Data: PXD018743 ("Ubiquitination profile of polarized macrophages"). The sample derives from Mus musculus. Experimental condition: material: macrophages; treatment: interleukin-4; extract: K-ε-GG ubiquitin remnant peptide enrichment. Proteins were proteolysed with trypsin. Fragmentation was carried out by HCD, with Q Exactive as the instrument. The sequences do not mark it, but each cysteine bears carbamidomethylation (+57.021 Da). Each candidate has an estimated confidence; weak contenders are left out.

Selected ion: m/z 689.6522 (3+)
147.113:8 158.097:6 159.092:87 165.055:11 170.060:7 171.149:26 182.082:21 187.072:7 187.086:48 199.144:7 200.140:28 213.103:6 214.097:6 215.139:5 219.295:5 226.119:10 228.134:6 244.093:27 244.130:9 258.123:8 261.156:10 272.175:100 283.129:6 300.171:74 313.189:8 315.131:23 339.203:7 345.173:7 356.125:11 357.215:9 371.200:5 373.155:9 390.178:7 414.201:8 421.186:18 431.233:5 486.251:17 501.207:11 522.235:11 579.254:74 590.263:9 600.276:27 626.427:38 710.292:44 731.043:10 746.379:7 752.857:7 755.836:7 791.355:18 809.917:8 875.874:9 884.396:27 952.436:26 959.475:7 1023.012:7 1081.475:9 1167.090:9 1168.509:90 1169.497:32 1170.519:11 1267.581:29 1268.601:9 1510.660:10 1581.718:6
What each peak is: {"y1 +K": 147.113, "y2 +N": 261.156, "y3 +C": 421.186, "y4 +T": 522.235, "y5 +G": 579.254, "y6 +M": 710.292, "y7 +K(gg)": 952.436, "y8 +E": 1081.475, "y9 +S": 1168.509, "y10 +V": 1267.581, "y12 +DQ": 1510.660, "y12++": 755.836, "y13 +A": 1581.718, "y13++": 791.355, "y14++ +W": 884.396, "b2 +LW": 300.171, "b3 +W": 486.251, "y2-NH3": 244.130, "y14-NH3++": 875.874, "a2": 272.175, "internal AD": 187.072, "internal QV-CO": 200.140, "internal QV": 228.134, "internal DQ": 244.093, "internal WA": 258.123, "internal ADQ": 315.131, "internal ADQV": 414.201, "internal WADQ": 501.207, "internal SEK(gg)M": 590.263, "W immonium": 159.092}
Interpretation: LWWADQVSEK(gg)MGTCNK [99%]
Formula: C89H135N25O28S2
Calculated monoisotopic mass: 2065.9350 Da
Precursor error: -0.1 ppm
Explained intensity: 67%
Bond coverage: 13 of 15
Source protein: Prolow-density lipoprotein receptor-related protein 1 (Lrp1, Q91ZX7)
Position in protein: 1800-1815
Taxon: Mus musculus
Residues the ladder does not order: L1-W2, D5-Q6